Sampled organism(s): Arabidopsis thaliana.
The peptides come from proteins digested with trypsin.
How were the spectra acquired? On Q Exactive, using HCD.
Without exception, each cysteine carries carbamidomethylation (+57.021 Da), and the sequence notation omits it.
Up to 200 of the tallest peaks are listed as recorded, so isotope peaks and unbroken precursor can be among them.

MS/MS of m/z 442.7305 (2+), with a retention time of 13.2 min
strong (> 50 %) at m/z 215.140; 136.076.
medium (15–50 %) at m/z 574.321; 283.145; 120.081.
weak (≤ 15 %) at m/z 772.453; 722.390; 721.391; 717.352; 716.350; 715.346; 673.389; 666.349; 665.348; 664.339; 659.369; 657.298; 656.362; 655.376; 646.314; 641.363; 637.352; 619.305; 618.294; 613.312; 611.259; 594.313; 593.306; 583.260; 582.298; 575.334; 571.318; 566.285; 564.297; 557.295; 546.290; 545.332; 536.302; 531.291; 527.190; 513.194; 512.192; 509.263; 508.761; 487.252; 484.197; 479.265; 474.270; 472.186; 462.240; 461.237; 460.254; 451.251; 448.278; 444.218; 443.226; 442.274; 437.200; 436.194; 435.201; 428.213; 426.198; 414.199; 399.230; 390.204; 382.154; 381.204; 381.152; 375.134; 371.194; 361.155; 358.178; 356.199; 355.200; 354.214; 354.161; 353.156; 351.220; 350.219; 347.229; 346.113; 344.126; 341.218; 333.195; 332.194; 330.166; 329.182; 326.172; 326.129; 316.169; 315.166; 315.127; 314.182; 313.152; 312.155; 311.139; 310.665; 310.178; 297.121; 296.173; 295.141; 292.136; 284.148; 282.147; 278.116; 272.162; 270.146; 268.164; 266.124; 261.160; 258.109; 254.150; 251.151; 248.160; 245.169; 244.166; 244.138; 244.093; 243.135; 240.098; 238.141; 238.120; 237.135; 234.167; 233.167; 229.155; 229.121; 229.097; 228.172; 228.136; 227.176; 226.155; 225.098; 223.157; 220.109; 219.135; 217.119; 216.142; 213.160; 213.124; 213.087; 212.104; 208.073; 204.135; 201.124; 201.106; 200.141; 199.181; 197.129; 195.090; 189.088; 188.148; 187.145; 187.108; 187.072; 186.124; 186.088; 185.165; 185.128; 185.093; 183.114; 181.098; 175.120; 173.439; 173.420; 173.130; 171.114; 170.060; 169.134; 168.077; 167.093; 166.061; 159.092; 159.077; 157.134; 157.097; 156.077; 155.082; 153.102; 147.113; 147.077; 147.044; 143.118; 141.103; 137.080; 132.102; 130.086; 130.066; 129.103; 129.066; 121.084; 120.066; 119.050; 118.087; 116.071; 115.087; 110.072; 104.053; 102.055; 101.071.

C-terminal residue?
Lysine [K].

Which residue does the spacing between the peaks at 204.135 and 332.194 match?
The two peaks differ by 128.059; this matches glutamine (Q), residue mass 128.059.

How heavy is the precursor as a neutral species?
Applying (m/z − 1.00728) × 2 yields 883.446 Da.

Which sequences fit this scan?
YFIEQGK (prob. 99%)

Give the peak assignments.
* 101.07 = immonium Q
* 102.06 = immonium E
* 120.08 = immonium F
* 121.08 = immonium F+i
* 129.10 = y1-H2O
* 130.09 = y1-NH3
* 136.08 = immonium Y
* 137.08 = immonium Y+i
* 147.11 = y1
* 186.12 = y2-H2O
* 187.11 = y2-NH3
* 204.14 = y2
* 283.15 = a2
* 284.15 = a2+i
* 311.14 = b2
* 314.18 = y3-H2O
* 315.17 = y3-NH3
* 316.17 = y3-NH3+i
* 332.19 = y3
* 333.20 = y3+i
* 371.19 = internal IEQ
* 390.20 = internal FIE
* 428.21 = internal IEQG
* 443.23 = y4-H2O
* 461.24 = y4
* 462.24 = y4+i
* 557.30 = y5-NH3
* 574.32 = y5
* 721.39 = y6
* 722.39 = y6+i